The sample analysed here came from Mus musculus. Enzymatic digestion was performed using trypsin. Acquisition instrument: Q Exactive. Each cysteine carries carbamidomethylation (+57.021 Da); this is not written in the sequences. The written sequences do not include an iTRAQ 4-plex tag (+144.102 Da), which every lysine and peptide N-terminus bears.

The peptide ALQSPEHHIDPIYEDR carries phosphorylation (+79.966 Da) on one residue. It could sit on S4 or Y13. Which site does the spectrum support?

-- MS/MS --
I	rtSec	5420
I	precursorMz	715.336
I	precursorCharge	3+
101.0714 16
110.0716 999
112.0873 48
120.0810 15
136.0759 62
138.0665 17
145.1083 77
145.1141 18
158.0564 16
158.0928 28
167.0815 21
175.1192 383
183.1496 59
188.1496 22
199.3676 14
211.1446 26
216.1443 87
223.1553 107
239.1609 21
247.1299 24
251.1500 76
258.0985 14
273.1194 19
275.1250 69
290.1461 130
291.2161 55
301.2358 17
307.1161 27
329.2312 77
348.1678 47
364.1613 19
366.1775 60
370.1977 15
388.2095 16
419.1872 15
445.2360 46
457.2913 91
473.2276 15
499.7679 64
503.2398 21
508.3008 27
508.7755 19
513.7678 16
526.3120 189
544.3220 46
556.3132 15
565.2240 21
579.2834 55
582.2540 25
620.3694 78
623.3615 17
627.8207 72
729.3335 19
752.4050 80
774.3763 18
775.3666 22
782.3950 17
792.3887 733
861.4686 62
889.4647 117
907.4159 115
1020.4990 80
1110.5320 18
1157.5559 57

It sits on S4: ALQS(+79.97)PEHHIDPIYEDR. S4 fits y6+ at 792.3887, y7+ at 907.4159 and y8+ at 1020.4990; the alternative, Y13, fails to.

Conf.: high, 99%
Annotation: 175.1192 y1+ +R, 290.1461 y2+ +D, 419.1872 y3+ +E, 582.2540 y4+ +Y, 348.1678 y5++ +I, 792.3887 y6+ +P, 907.4159 y7+ +D, 1020.4990 y8+ +I, 1157.5559 y9+ +H, 579.2834 y9++, 216.1443 b1+ +A, 329.2312 b2+ +L, 457.2913 b3+ +Q, 158.0928 y1-NH3+, 273.1194 y2-NH3+, 565.2240 y4-NH3+, 774.3763 y6-H2O+, 775.3666 y6-NH3+, 526.3120 b4-H3PO4+, 623.3615 b5-H3PO4+, 752.4050 b6-H3PO4+, 889.4647 b7-H3PO4+, 445.2360 b7-H3PO4++, 513.7678 b8-H3PO4++, 627.8207 b10-H3PO4++, 188.1496 a1+, 301.2358 a2+, 183.1496 internal PI-CO, 211.1446 internal PI, 223.1553 internal HI-CO, 247.1299 internal HH-CO, 251.1500 internal HI, 275.1250 internal HH, 364.1613 internal PEH, 366.1775 internal HID, 388.2095 internal HHI, 503.2398 internal HHID, 729.3335 internal PEHHID, 101.0714 Q immonium, 110.0716 H immonium, 112.0873 R-NH3 immonium, 136.0759 Y immonium, 145.1083 whole tag